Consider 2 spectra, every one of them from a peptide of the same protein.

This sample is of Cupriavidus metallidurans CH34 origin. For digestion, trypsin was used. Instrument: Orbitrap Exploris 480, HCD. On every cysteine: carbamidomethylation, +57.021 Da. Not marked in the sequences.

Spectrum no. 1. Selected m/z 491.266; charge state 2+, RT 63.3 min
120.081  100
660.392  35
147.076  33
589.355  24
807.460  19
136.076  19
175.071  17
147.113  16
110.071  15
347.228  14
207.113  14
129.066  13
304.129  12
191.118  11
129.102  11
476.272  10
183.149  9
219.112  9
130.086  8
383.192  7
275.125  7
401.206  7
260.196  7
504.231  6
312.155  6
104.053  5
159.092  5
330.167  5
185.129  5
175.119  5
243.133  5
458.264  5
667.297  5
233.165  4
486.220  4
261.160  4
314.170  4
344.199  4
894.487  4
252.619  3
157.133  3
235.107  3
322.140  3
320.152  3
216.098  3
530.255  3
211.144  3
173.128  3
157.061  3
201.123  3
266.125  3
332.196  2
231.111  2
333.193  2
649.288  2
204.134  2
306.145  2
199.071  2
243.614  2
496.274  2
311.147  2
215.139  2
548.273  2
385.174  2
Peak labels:
147.113: y1
260.196: y2
347.228: y3
476.272: y4
589.355: y5
660.392: y6
807.460: y7
894.487: y8
175.071: b2
322.140: b3
129.102: y1-H2O
130.086: y1-NH3
458.264: y4-H2O
157.061: b2-H2O
304.129: b3-H2O
147.076: a2
157.133: AL-CO internal
173.128: SI-CO internal
185.129: AL internal
191.118: FA-CO internal
201.123: SI internal
207.113: SF-CO internal
215.139: LE-CO internal
219.112: FA internal
235.107: SF internal
243.133: LE internal
306.145: SFA internal
312.155: LES-H2O internal
314.170: ALE internal
330.167: LES internal
332.196: FAL internal
120.081: imm(F)
Putative peptide: SSFALESIK
How sure: 99%

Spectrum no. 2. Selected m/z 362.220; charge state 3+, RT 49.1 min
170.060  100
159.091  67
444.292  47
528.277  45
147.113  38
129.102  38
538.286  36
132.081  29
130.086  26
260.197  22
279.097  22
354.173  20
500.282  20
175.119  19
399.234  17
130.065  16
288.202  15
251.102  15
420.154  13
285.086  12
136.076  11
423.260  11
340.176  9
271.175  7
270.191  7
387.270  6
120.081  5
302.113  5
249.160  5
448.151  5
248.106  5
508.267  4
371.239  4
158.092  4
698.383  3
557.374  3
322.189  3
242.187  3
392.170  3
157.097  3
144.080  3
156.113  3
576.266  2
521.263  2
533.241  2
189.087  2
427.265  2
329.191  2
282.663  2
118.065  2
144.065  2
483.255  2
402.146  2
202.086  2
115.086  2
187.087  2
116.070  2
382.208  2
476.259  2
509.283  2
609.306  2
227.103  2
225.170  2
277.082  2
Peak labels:
175.119: y1
288.202: y2
387.270: y3
444.292: y4
557.374: y5
270.191: b2
399.234: b3
528.277: b4
698.383: b6
158.092: y1-NH3
271.175: y2-NH3
427.265: y4-NH3
382.208: b3-NH3
371.239: a3
500.282: a4
Putative peptide: RLEEIGVIR
How sure: 99%

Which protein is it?
Transcriptional regulator, AsnC/Lrp-family (Rmet_3379, Q1LHX5).

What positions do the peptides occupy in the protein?
RLEEIGVIR (45-53), SSFALESIK (145-153).

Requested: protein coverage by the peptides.
The protein has 164 residues and they cover 18 of them (11%).